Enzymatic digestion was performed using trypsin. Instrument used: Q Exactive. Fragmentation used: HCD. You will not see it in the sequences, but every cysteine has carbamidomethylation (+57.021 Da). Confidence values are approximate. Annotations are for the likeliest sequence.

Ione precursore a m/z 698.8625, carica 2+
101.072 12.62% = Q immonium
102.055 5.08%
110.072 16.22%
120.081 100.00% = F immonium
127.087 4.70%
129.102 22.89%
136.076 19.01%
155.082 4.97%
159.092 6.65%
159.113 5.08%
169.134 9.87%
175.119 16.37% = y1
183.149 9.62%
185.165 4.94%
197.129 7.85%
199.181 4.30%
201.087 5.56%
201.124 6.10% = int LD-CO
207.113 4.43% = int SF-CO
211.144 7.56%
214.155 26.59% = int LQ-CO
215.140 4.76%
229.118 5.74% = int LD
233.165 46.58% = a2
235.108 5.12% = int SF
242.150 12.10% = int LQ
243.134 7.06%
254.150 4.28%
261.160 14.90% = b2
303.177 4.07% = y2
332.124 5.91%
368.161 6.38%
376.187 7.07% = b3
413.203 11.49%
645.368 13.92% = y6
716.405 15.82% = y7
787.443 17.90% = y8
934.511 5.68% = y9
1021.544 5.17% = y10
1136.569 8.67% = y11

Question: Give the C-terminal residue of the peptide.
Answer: Arginine (R).

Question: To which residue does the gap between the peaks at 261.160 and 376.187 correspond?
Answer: A gap of 115.027 fits aspartate (D), residue mass 115.027.

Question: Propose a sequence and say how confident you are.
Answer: FLDSFAAGTALQR [secure]

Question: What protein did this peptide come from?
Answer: protein disulfide-isomerase (BOX15_Mlig002726g3, A0A267GV54), residues 495 to 507 (shared; other genes: 1).